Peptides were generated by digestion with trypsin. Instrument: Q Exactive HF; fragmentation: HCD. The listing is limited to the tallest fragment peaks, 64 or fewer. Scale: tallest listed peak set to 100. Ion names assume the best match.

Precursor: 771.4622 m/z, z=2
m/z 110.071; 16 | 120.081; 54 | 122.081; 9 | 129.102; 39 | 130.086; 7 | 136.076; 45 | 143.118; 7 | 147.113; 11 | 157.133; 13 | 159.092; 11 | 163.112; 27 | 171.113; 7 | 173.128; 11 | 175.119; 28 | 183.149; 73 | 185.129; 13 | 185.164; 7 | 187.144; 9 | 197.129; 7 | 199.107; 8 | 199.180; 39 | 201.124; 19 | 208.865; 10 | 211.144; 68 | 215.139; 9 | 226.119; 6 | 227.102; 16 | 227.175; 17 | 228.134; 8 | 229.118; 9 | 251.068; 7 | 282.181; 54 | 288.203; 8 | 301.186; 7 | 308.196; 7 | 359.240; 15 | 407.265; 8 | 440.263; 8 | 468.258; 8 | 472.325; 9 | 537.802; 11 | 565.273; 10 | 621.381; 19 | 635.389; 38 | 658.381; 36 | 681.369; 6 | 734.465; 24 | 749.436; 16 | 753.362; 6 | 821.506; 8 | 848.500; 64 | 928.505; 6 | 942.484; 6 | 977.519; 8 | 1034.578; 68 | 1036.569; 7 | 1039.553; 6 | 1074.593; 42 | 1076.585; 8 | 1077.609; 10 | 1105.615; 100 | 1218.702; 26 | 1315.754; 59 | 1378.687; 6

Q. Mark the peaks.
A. 175.119 y1 +R, 288.203 y2 +L, 359.240 y3 +A, 472.325 y4 +I, 635.389 y5 +Y, 848.500 y7 +NV, 1034.578 y8 +W, 1105.615 y9 +A, 1218.702 y10 +L, 1315.754 y11 +P, 658.381 y11++, 227.175 b2 +II, 199.180 a2, 157.133 internal LA-CO, 183.149 internal IP-CO, 185.129 internal LA, 211.144 internal IP, 282.181 internal PLA, 468.258 internal PLAW, 681.369 internal PLAWNV, 136.076 Imm-Y, 159.092 Imm-W

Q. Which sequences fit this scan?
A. IIPLAWNVYIALR, secure

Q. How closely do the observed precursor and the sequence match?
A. Theoretical m/z 771.4638; mass error -2.0 ppm.

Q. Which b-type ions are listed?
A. b2.

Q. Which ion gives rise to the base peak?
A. m/z 1105.615 is y9: the last 9 residues (AWNVYIALR), charge 1+.